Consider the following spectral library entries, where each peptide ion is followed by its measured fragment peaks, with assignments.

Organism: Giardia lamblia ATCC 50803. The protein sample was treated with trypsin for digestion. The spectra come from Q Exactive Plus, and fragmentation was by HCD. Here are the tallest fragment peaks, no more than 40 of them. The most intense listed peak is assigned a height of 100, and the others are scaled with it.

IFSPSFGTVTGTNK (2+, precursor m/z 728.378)
101.071|27
102.055|20
110.072|28
120.081|100 "Imm-F"
129.102|52 "y1-H2O"
130.086|17 "y1-NH3"
133.043|15
136.076|79
143.118|30
147.113|30 "y1"
157.097|17 "SP-CO internal"
171.113|20
173.128|13 "TV-CO internal"
175.119|17
183.149|15
185.092|23 "SP internal"
197.129|13
199.180|28
201.123|22 "TV internal"
215.139|20
227.175|13
232.110|15
233.165|54 "a2"
261.159|44 "b2"
348.193|14 "b3"
496.236|14
520.269|14 "y5"
554.786|30 "y11(2+)"
589.295|13 "y12-H2O(2+)"
719.856|13 "p-NH3(2+)"
759.398|13 "y8-H2O"
762.325|13
777.415|23 "y8"
843.463|21
856.385|20
913.445|16
924.474|18 "y9"
1011.510|23 "y10"
1108.561|33 "y11"
1195.594|25 "b12"
P(correct): 0.99

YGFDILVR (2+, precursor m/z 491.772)
70.066|41
72.081|28 "Imm-V"
74.061|7
84.045|10
84.081|10
86.097|100 "Imm-L/I"
87.056|5
101.071|5
102.055|11
104.053|9
110.072|7
120.081|69 "Imm-F"
123.081|5
129.102|10
130.086|4
136.076|50 "Imm-Y"
147.113|7
166.086|10
169.086|5
169.133|9
175.119|10 "y1"
193.098|5 "a2"
197.129|5
199.180|8 "IL-CO internal"
201.123|6
207.114|6
213.159|5 "LV internal"
221.093|7 "b2"
223.144|6
227.175|7 "IL internal"
247.143|4
272.173|4
279.171|7
387.270|5 "y3"
457.734|4
500.355|8 "y4"
615.381|8 "y5"
662.348|9
762.447|6 "y6"
819.473|12 "y7"
P(correct): 0.99

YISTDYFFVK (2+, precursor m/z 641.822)
101.071|4
102.055|5
104.053|4
110.072|4
120.081|16 "Imm-F"
129.102|11 "y1-H2O"
130.050|6
130.086|5 "y1-NH3"
136.076|100 "Imm-Y"
141.102|4
147.076|11
147.113|12 "y1"
157.133|10
173.129|4 "IS-CO internal"
175.119|7
183.149|4
185.128|7
185.165|8
199.180|9
201.123|7 "IS internal"
203.121|6
227.175|11
228.134|4
246.181|4 "y2"
249.160|90 "a2"
277.154|12 "b2"
345.214|4
393.250|9 "y3"
429.195|4
540.320|6 "y4"
614.243|5
703.380|7 "y5"
727.345|4
761.306|4
818.403|4 "y6"
857.474|4
862.407|4
919.457|5 "y7"
1006.487|38 "y8"
1053.500|4
P(correct): 0.99

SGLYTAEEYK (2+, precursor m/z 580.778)
84.045|7 "Imm-E-H2O"
84.081|10 "Imm-K-NH3"
86.097|100 "Imm-L/I"
101.071|6
102.055|7 "Imm-E"
110.072|11
115.087|10
120.081|8
129.102|14 "y1-H2O"
130.086|5 "y1-NH3"
136.076|37 "Imm-Y"
141.102|10
143.082|6
143.118|5
145.061|5 "b2"
147.113|11 "y1"
169.097|7
175.119|6
187.108|4
200.140|5
209.140|5
215.139|6
226.119|6
240.134|5 "b3-H2O"
249.159|6
258.144|14 "b3"
272.172|5
310.176|11 "y2"
367.201|9
477.899|12
478.234|8
568.264|5 "y4"
603.792|8
639.299|8 "y5"
667.819|4
711.415|11
716.346|21
740.346|19 "y6"
800.391|9
903.410|21 "y7"
P(correct): 0.99

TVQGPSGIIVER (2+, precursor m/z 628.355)
101.071|69 "Imm-Q"
102.055|17 "Imm-E"
110.072|37
120.081|38
129.066|13
129.103|41
130.086|11
133.043|12
136.076|40
147.076|17
147.113|22
157.134|12
173.129|100 "a2"
175.119|34 "y1"
186.087|15 "QG internal"
187.144|22
197.129|12
199.181|12
201.124|45 "b2"
209.140|24
215.139|23
228.135|15 "VQ internal"
237.135|23
246.126|12
279.133|16
392.156|12
403.229|16 "y3"
435.756|19 "y8(2+)"
516.316|25 "y4"
519.292|59 "y10-H2O(2+)"
536.768|23
682.393|12
685.427|20
686.425|28 "y6"
773.448|11 "y7"
870.507|37 "y8"
927.527|66 "y9"
1018.532|17
1038.562|16 "y10-NH3"
1055.588|26 "y10"
P(correct): 0.99